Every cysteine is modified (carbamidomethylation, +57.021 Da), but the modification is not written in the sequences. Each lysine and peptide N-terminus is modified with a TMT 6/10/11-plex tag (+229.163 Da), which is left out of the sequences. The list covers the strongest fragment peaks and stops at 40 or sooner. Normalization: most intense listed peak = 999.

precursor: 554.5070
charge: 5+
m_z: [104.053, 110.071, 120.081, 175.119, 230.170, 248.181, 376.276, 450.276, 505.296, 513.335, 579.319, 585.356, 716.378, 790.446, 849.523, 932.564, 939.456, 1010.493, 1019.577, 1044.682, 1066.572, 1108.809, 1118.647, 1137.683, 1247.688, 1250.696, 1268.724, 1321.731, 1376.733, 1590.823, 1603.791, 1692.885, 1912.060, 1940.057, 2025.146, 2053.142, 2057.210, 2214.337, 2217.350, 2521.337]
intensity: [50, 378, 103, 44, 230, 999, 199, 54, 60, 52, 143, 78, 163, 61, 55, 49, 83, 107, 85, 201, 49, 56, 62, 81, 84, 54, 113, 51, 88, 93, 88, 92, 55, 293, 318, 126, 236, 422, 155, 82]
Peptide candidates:
- KSESEVEEAAAIIAQRPDNPR | probable
Molecular formula: C112[13C]8H200N32[15N]2O40
Calculated monoisotopic mass: 2767.4870 Da
Error: +4.2 ppm
Matched intensity: 13%
Bond coverage: 8 of 20
Protein: Drebrin (DBN1, Q16643)
Taxon: Homo sapiens
Measured neutral mass: 2767.499 Da
Order not shown by the fragments: K1-E5, A11-I12, I13-P20
Identified fragments:
230.17  tag ion
1376.73  b8
1019.58  b5
1247.69  b7
1118.65  b6
1250.70  y11
1321.73  y12
1066.57  y9
175.12  y1

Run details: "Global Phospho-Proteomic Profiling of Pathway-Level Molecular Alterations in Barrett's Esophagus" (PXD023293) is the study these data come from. Taxonomy: Homo sapiens. Sample details: material: esophageal biopsy; multiplexed: Barrett's esophagus, paired adjacent normal and non-Barrett's control biopsies. Peptides were generated by digestion with trypsin. The measurements were made on Q Exactive HF-X. Note that fragments of known charge are reported as if singly charged.